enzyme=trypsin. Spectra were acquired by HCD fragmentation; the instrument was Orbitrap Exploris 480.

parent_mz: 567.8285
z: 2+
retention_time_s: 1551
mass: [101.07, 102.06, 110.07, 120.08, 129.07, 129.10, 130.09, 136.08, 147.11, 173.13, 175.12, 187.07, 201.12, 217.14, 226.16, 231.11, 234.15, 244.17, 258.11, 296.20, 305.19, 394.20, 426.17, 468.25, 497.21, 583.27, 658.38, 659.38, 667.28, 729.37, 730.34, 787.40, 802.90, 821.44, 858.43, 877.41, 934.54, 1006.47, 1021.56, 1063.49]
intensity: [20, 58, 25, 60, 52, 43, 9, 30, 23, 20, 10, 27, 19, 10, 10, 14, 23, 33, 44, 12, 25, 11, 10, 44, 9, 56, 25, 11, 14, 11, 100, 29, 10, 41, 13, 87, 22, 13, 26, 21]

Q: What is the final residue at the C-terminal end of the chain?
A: K, lysine.

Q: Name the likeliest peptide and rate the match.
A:
  ISLYAETLPK	secure

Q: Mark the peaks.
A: 147.11 is y1; 244.17 is y2; 658.38 is y6; 821.44 is y7; 934.54 is y8; 1021.56 is y9; 201.12 is b2; 129.10 is y1-H2O; 130.09 is y1-NH3; 226.16 is y2-H2O; 296.20 is b3-H2O; 173.13 is a2; 102.06 is imm(E); 136.08 is imm(Y)
Probably mixed in: AGEFFDYASK [z=2] - 129.07 is b2; 234.15 is y2; 258.11 is b3; 305.19 is y3; 468.25 is y4; 583.27 is y5; 730.34 is y6; 877.41 is y7; 1063.49 is y9